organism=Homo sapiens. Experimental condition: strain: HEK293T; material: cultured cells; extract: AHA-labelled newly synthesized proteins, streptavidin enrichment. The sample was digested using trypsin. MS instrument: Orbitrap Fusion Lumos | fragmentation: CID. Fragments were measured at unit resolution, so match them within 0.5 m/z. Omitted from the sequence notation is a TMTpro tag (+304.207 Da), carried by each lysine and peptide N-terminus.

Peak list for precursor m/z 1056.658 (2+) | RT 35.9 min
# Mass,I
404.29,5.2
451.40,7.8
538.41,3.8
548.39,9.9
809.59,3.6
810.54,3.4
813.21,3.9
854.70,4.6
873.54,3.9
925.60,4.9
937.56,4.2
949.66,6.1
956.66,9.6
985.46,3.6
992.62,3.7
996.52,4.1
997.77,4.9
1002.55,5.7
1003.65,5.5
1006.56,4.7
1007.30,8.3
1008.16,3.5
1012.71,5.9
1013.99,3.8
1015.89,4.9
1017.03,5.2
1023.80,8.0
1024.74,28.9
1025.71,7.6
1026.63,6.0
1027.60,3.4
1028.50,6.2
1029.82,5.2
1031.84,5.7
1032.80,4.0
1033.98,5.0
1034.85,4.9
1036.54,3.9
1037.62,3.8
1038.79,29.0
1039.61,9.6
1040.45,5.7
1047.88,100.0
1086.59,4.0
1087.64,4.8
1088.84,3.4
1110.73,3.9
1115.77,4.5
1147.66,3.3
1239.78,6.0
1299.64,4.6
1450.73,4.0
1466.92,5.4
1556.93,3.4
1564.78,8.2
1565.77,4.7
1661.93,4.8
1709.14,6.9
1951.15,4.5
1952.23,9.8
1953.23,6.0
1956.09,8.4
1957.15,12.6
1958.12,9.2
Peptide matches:
  VLENIELNKK 99%
Elemental formula: C77[13C]21H169N17[15N]6O26 | Calculated mass: 2111.3136 Da | Share of listed intensity explained: 34% | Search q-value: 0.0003 | Protein's organism: Homo sapiens | Neutral mass: 2111.301 Da
Peak annotations:
451.40	y1
997.77	y3
1110.73	y4
1239.78	y5
1466.92	y7
1709.14	y9
404.29	b1
873.54	b5
1002.55	b6
1115.77	b7
1661.93	b9
985.46	b6-NH3
1087.64	a7
1047.88	prec-H2O^2